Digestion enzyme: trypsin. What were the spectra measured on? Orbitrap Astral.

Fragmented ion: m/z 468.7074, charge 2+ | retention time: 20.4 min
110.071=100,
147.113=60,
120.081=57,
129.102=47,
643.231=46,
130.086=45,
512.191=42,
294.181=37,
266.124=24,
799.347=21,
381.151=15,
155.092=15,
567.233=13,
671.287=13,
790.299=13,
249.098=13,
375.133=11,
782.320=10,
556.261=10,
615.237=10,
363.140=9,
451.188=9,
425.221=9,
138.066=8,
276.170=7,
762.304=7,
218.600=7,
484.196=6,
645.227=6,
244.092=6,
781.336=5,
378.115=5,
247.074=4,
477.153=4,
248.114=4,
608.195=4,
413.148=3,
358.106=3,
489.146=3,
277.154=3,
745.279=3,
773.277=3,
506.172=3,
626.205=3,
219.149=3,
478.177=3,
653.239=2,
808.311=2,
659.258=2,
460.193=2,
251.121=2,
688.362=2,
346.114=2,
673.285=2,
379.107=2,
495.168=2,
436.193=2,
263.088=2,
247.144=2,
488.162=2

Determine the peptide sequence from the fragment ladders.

The uncharged mass of the precursor at m/z 468.7074 (2+) is 935.400 Da.

y series from the C-terminal end, starting value H2O + H+ (19.018):
y1 147.113: +128.095 = K
y2 294.181: +147.068 = F
y3 425.221: +131.040 = M
y4 556.261: +131.040 = M
y5 671.287: +115.026 = D
y6 799.347: +128.060 = Q
From the last y ion to the whole peptide (MH+): 137.06 = H

Series: b; read from: N-terminus; start: a proton (1.007):
b2 266.124: +265.117 = possibly H + Q (order not shown)
b3 381.151: +115.027 = D
b4 512.191: +131.040 = M
b5 643.231: +131.040 = M
b6 790.299: +147.068 = F
Gap from the last b ion to MH+ - H2O: 128.10 = K

Matched peptide: HQDMMFK. Calculated mass: 935.399 Da.

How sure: firm, 99%
Fragment assignments: 110.071 (imm. H); 120.081 (imm. F); 129.102 (y1-18); 130.086 (y1-17); 147.113 (y1); 244.092 (int. QD); 247.074 (int. DM); 248.114 (b2-18); 249.098 (b2-17); 263.088 (int. MM); 266.124 (b2); 276.170 (y2-18); 277.154 (y2-17); 294.181 (y2); 363.140 (b3-18); 375.133 (int. QDM); 378.115 (int. DMM); 381.151 (b3); 425.221 (y3); 460.193 (prec-17^2+); 484.196 (a4); 495.168 (b4-17); 506.172 (int. QDMM); 512.191 (b4); 556.261 (y4); 615.237 (a5); 626.205 (b5-17); 643.231 (b5); 671.287 (y5); 762.304 (a6); 773.277 (b6-17); 781.336 (y6-18); 782.320 (y6-17); 790.299 (b6); 799.347 (y6)